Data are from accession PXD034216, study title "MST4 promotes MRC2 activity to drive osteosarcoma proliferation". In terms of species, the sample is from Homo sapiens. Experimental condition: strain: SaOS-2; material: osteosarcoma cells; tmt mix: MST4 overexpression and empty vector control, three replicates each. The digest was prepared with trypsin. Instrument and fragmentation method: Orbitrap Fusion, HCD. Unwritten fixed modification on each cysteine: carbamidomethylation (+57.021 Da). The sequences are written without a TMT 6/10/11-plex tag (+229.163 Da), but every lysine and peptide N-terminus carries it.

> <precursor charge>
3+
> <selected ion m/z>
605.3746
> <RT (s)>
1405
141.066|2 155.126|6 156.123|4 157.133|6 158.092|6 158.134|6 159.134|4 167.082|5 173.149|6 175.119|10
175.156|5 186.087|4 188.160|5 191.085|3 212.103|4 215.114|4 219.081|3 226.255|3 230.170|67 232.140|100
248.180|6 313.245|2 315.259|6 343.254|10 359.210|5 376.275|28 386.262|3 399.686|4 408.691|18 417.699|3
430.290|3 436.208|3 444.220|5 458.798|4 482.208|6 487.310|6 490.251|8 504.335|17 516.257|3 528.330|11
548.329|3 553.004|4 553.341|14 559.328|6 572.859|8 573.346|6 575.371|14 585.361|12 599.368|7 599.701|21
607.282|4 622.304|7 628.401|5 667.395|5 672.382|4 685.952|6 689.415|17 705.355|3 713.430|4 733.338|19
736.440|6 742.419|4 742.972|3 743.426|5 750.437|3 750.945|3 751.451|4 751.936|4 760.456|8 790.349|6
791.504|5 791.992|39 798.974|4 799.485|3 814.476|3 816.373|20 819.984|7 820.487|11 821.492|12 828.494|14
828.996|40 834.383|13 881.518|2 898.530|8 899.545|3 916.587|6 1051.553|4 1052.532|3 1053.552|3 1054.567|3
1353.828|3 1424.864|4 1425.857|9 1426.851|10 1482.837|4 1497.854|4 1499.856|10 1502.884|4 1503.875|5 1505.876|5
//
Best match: LSEKPKPN[Deamidated]GR [99%]
Modified residues: deamidation on N8; Error: -0.6 ppm; Explained intensity: 37%; Cleavages seen: 7 of 9; Taxon: Homo sapiens; Stretches of unproven order: P5-K6, P7-N8
Peak identities:
- 158.092: y1-NH3
- 175.119: y1
- 215.114: y2-NH3
- 230.170: tag ion
- 232.140: y2
- 315.259: a1
- 343.254: b1
- 430.290: b2
- 444.220: y4
- 458.798: b4^2
- 559.328: b3
- 599.368: precursor-H2O^3
- 599.701: precursor-NH3^3
- 628.401: y7^2
- 667.395: internal-PKPN[Deamidated]
- 685.952: b6^2
- 736.440: y9^2
- 791.992: b8^2
- 898.530: y6
- 916.587: b4